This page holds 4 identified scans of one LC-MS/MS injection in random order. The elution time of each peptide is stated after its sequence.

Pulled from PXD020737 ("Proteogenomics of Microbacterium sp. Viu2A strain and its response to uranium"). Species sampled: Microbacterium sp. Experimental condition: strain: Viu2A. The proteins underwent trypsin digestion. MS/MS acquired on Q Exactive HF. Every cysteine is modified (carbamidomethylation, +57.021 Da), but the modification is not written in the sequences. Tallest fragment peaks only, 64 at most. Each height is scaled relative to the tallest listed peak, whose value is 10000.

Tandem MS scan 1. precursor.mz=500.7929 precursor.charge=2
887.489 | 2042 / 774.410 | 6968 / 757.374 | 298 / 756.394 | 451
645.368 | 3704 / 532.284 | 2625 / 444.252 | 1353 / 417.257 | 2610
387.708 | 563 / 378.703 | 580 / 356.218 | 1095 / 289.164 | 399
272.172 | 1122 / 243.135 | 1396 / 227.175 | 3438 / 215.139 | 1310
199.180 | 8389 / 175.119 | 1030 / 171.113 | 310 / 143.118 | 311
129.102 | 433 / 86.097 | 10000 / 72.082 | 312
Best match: ILELDKNR
Posterior probability: 0.99
Fragment assignments: imm(L/I) 86.097; y1 175.119; a2 199.180; internal LE-CO 215.139; b2 227.175; internal LE 243.135; y2 289.164; b3 356.218; y6-H2O++ 378.703; y6++ 387.708; y3 417.257; y7++ 444.252; y4 532.284; y5 645.368; y6-H2O 756.394; y6 774.410; y7 887.489
tR = 29.6 min

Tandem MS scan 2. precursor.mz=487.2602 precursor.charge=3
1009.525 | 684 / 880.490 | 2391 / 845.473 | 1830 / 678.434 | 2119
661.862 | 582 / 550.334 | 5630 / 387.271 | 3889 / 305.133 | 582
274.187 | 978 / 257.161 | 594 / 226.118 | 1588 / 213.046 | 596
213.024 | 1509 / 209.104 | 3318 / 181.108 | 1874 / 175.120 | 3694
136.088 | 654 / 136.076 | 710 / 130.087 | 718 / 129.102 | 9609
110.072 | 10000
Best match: HANKESDKYIVR
Posterior probability: 0.99
Fragment assignments: imm(H) 110.072; imm(Y) 136.076; y1 175.120; a2 181.108; b2 209.104; y2-NH3 257.161; y2 274.187; b3-H2O 305.133; y3 387.271; y4 550.334; y11++ 661.862; y5 678.434; y7 880.490; y8 1009.525
tR = 18.9 min

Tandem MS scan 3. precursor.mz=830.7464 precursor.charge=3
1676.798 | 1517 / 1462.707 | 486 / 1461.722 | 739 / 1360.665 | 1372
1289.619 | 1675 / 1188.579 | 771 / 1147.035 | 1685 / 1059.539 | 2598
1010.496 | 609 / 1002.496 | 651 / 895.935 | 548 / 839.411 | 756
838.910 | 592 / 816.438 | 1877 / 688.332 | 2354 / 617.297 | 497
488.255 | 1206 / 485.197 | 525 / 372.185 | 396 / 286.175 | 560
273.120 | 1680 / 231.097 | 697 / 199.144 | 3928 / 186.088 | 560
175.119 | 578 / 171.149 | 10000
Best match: VVSGQTEISQTATEGWKAENAQR
Posterior probability: 0.99
Fragment assignments: a2 171.149; y1 175.119; internal GQ 186.088; b2 199.144; internal TE 231.097; internal SGQ 273.120; b3 286.175; internal VSGQ 372.185; y4 488.255; y5 617.297; y6 688.332; y7 816.438; y15++ 838.910; y15++ iso1 839.411; y8 1002.496; y18++ 1010.496; y9 1059.539; y10 1188.579; y11 1289.619; y12 1360.665; y13 1461.722; y15 1676.798
tR = 57.8 min

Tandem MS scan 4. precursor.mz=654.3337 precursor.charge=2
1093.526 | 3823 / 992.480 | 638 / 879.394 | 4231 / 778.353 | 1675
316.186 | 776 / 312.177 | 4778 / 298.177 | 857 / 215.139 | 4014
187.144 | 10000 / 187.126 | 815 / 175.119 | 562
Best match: TITLTSTYDHR
Posterior probability: 0.99
Fragment assignments: y1 175.119; a2 187.144; b2 215.139; b3-H2O 298.177; y2 312.177; b3 316.186; y6 778.353; y7 879.394; y8 992.480; y9 1093.526
tR = 40.3 min